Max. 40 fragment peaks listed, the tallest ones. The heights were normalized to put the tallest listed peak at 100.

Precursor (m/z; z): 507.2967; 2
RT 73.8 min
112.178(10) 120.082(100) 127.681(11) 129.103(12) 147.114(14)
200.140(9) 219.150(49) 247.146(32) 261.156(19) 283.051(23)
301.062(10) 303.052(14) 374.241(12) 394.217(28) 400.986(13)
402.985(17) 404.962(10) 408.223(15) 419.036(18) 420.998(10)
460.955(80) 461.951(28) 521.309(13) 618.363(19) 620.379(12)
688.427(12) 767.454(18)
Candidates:
1) VFFVFLNK	high, 99%
PTMs: none
Precursor mass error: +4.2 ppm
Bonds covered: 6 of 7
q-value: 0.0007
From protein: Branched-chain-amino-acid aminotransferase, mitochondrial (BAT1, P38891)
Residues: 260-267
Organism: Saccharomyces cerevisiae
Neutral mass: 1012.579 Da
Cleavage: one end was not made by the enzyme
Peak identities: 147.114 y1; 261.156 y2; 374.241 y3; 521.309 y4; 620.379 y5; 767.454 y6; 247.146 b2; 394.217 b3; 129.103 y1-H2O; 219.150 a2; 120.082 imm(F)

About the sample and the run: Sample species: Saccharomyces cerevisiae. Experimental condition: material: mitochondria; genotype: wild type; method: Orbitrap Exploris 480, DDA positive mode. Protease used: trypsin. The experiment used HCD for fragmentation.